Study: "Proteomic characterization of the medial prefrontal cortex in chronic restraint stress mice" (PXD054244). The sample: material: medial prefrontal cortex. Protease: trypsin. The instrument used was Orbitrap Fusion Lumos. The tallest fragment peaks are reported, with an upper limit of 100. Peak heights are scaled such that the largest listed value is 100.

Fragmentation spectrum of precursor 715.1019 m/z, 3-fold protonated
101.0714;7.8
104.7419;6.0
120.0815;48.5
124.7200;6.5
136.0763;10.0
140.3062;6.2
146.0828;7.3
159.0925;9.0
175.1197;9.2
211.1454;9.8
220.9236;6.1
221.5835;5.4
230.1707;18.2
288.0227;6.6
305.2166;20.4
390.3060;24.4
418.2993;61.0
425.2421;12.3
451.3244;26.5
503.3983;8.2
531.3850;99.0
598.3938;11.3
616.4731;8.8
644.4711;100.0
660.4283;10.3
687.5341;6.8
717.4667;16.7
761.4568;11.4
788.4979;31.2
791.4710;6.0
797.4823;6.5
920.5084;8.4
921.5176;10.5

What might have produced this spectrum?
[TMTpro]-LLWAPLVDAVYFK[TMTpro], probability 99%

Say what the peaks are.
531.3850 → b2
418.2993 → b1
120.0815 → imm F
788.4979 → b4
451.3244 → y1
390.3060 → a1
305.2166 → whole tag
717.4667 → b3
425.2421 → PLVD internal
761.4568 → y3
598.3938 → y2
136.0763 → imm Y
211.1454 → PL internal
159.0925 → imm W
503.3983 → a2

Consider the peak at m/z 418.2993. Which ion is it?
Assignment for m/z 418.2993: b1, i.e. the first residue (L), charge 1+.

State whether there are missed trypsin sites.
The peptide contains none.

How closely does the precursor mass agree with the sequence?
+4.7 ppm, based on a calculated m/z of 715.0986.